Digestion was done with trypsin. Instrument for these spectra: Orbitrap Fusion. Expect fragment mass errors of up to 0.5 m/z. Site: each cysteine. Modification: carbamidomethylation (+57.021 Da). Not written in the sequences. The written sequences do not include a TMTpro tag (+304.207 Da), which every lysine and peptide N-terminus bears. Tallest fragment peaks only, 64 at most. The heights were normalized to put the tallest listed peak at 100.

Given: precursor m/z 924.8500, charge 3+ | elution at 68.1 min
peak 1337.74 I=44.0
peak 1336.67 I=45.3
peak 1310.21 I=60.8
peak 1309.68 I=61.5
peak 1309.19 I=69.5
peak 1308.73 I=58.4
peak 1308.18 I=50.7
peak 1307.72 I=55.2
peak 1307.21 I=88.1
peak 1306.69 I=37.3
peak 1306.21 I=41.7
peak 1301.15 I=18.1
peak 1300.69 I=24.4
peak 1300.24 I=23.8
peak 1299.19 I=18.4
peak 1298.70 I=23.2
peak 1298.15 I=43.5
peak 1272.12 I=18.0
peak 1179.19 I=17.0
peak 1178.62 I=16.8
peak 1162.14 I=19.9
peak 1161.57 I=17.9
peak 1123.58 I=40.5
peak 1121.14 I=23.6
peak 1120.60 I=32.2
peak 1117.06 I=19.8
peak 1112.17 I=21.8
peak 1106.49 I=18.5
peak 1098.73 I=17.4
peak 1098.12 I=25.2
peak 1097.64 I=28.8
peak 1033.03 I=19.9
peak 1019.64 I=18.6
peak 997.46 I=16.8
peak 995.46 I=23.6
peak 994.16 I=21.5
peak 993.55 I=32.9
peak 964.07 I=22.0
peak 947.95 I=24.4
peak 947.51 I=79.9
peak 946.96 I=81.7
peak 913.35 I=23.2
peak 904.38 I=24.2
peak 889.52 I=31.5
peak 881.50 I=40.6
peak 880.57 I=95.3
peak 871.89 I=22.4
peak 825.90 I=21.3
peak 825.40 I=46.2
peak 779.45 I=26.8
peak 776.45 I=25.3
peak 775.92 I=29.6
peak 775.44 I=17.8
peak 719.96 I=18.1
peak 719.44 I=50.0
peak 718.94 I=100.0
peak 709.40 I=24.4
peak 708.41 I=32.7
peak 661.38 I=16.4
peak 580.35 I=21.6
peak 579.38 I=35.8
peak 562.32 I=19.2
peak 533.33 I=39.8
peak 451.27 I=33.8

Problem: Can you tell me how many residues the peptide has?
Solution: It has 16 residues.

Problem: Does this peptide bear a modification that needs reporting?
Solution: Negative.

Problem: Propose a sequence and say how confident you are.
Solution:
* IDEIKNDNVQDTAEQK 0.99

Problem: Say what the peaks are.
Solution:
* 451.27 = y1
* 533.33 = b2
* 562.32 = y2-NH3 or y7^2
* 579.38 = y2
* 661.38 = b6^2
* 708.41 = y3
* 718.94 = b7^2
* 775.44 = b4
* 775.92 = b8^2
* 779.45 = y4
* 825.40 = b9^2
* 880.57 = y5
* 881.50 = y5+i
* 889.52 = b10^2
* 946.96 = b11^2
* 995.46 = y6
* 997.46 = b12^2
* 1033.03 = b13^2
* 1097.64 = b14^2
* 1120.60 = y14^2
* 1123.58 = y7
* 1161.57 = b15^2
* 1336.67 = y9
* 1337.74 = y9+i

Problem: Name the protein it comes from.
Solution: Tumor necrosis factor receptor superfamily member 6 (FAS, Q9BDP2), residues 257 to 272; the same sequence is also encoded elsewhere (other genes: 2).